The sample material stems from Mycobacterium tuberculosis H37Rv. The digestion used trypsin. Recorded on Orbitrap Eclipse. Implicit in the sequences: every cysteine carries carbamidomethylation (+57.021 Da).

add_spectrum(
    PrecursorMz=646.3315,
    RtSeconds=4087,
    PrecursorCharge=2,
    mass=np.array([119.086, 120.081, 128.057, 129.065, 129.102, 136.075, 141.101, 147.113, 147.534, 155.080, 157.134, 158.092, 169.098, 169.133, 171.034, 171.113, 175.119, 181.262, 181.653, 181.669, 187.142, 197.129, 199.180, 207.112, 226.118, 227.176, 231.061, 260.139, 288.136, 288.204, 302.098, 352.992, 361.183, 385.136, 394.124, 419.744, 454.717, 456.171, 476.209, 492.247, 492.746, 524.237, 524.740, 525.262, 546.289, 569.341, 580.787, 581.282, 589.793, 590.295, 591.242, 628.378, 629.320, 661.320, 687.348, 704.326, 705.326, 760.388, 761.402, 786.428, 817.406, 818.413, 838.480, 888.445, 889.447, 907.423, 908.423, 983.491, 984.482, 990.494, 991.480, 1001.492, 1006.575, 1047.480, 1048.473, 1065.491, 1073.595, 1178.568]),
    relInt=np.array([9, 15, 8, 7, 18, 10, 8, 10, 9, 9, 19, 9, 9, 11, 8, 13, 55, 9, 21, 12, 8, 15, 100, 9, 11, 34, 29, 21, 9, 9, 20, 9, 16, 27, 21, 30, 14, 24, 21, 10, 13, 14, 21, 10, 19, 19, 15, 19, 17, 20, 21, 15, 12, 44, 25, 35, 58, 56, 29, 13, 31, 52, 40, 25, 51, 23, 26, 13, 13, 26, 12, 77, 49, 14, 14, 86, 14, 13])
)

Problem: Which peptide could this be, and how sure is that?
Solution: ILGTM[Oxidation]VDELER (very strong)

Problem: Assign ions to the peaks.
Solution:
a2: 199.180
y9: 1065.491
y9-CH4SO: 1001.492
y6: 760.388
y1: 175.119
y5: 661.320
b2: 227.176
y7 isotope: 908.423
y7: 907.423
y9-NH3++: 524.740
y10++ isotope: 590.295
y10-NH3++: 581.282
y4: 546.289
y10++: 589.793
y10-H2O++: 580.787
y9-NH3: 1048.473
y9-H2O++: 524.237
y9-H2O: 1047.480
y10: 1178.568
y1-NH3: 158.092

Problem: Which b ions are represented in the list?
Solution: b2.

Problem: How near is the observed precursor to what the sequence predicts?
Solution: Theoretical m/z 646.3318; mass error -0.4 ppm.

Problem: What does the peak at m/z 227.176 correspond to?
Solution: It is b2 at m/z 227.176: the first 2 residues (IL), charge 1+.